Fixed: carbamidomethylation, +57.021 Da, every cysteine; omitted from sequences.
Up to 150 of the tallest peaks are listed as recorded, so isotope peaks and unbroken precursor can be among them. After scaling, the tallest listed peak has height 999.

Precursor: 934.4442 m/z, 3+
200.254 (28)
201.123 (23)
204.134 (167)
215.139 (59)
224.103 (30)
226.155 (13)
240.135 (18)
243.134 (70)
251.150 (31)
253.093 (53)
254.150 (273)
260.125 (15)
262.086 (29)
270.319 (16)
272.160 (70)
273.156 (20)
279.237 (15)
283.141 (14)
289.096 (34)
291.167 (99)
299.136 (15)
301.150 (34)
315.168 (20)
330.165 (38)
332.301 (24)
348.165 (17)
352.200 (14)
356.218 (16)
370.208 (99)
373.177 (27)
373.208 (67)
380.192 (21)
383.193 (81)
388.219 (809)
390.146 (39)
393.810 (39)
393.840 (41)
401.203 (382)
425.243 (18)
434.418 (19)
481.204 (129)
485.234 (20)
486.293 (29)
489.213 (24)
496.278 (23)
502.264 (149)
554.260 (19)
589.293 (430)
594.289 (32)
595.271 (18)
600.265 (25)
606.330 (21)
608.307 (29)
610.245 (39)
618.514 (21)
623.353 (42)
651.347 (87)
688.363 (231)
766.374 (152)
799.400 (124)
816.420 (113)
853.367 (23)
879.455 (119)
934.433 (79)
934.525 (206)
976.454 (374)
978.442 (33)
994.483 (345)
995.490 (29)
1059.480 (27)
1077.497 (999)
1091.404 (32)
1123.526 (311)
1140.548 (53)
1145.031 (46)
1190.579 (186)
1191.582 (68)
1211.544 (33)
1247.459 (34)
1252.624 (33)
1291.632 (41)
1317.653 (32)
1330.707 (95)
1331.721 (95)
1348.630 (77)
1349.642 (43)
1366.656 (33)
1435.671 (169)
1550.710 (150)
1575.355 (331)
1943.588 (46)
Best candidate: ASIEIHDLDEKDSGTITCQVSNPSGK
Probability: 99%
Other contenders: nothing close
Elemental formula: C115H189N33O46S
Monoisotopic mass: 2800.3185 Da
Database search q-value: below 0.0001
Order taken from the database: A1-I3, I5-H6, S13-G14, G25-K26
Ion assignments: 201.123 internal SI; 204.134 y2; 215.139 internal TI; 243.134 internal IE; 251.150 internal IH; 253.093 internal HD; 254.150 b3-H2O; 262.086 internal TC; 272.160 b3; 273.156 y3-H2O; 283.141 internal VSN-H2O; 289.096 internal CQ; 291.167 y3; 299.136 internal SNP; 301.150 internal VSN; 315.168 internal QVS; 330.165 internal SIE; 356.218 internal IEI; 370.208 y4-H2O; 373.208 a4; 380.192 internal EIH; 383.193 b4-H2O; 388.219 y4; 390.146 internal TCQ; 401.203 b4; 481.204 internal HDLD; 485.234 y5-NH3; 489.213 internal TCQV; 496.278 b5-H2O; 502.264 y5; 589.293 y6; 623.353 a6; 651.347 b6; 688.363 y7; 766.374 b7; 799.400 y8-NH3; 816.420 y8; 879.455 b8; 976.454 y9; 994.483 b9; 995.490 b9 isotope; 1059.480 y10-H2O; 1077.497 y10; 1123.526 b10; 1190.579 y11; 1191.582 y11 isotope; 1291.632 y12; 1366.656 b12; 1550.710 y15

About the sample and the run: The sample derives from Schistosoma mansoni. Experimental condition: material: esophageal fragment; time: adult, 45 days after mouse infection. Protease used: trypsin.